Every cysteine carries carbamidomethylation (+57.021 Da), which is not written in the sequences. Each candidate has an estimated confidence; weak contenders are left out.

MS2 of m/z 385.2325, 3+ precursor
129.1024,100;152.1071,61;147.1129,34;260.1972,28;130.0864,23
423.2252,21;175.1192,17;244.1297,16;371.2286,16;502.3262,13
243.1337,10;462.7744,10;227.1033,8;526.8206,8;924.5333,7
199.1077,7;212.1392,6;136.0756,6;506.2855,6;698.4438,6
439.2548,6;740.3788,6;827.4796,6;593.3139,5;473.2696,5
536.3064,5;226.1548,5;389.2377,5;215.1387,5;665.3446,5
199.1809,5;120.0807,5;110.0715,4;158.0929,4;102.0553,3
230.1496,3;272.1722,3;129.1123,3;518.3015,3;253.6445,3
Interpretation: TKPEK[Crotonyl]LELK [99%]
Modified residues: crotonylation on K5
Precursor mass error: +0.2 ppm
Cleavages seen: 8 of 8
Protein match: Large ribosomal subunit protein bL33 (rpmG, P0A7P1)
Order not shown by the fragments: none
Annotation: [(129.1024, "y1-18"), (147.1129, "y1"), (260.1972, "y2"), (130.0864, "y1-17"), (423.2252, "int. PEK[Crotonyl]"), (371.2286, "y3-18"), (502.3262, "y4"), (462.7744, "y7^2"), (526.8206, "y8^2"), (924.5333, "y7"), (212.1392, "b2-18"), (698.4438, "y5"), (439.2548, "int. EK[Crotonyl]L"), (827.4796, "y6"), (536.3064, "int. PEK[Crotonyl]L"), (389.2377, "y3"), (102.0553, "imm(E)"), (230.1496, "b2"), (518.3015, "y8-17^2")]

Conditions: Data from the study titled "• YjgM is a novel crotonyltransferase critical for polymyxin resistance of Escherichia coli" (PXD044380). Organism of origin: Escherichia coli. Proteins were digested with trypsin. Instrument used: Q Exactive. Fragmentation used: HCD.